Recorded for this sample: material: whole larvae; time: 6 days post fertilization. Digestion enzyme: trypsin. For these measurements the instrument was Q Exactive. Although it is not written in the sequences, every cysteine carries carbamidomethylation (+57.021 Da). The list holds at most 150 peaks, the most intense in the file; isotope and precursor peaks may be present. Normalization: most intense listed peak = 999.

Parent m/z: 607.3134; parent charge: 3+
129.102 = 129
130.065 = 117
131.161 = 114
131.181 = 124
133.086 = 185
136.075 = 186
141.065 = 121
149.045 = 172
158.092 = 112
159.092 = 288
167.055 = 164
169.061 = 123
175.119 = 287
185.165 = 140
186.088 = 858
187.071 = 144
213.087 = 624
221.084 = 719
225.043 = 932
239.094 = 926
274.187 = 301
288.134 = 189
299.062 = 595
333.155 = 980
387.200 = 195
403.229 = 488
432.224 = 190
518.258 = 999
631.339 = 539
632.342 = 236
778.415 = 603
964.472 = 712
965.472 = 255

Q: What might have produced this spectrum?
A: ANFVLPDVGEFLDEVR, probability 0.99

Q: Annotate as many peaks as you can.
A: 158.092 (a2+), 169.061 (b2-NH3+), 175.119 (y1+), 186.088 (b2+), 187.071 (GE internal), 213.087 (PD internal), 274.187 (y2+), 333.155 (b3+), 403.229 (y3+), 432.224 (b4+), 518.258 (y4+), 631.339 (y5+), 632.342 (y5+ isotope), 778.415 (y6+), 964.472 (y8+), 965.472 (y8+ isotope)

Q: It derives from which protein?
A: Heterogeneous nuclear ribonucleoprotein U-like protein 1 (hnrnpul1l, A0A8M1RF06), residues 621 to 636.

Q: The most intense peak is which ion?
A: m/z 518.258 = y4+; the last 4 residues (DEVR), charge 1+.

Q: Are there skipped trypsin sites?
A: No missed cleavages.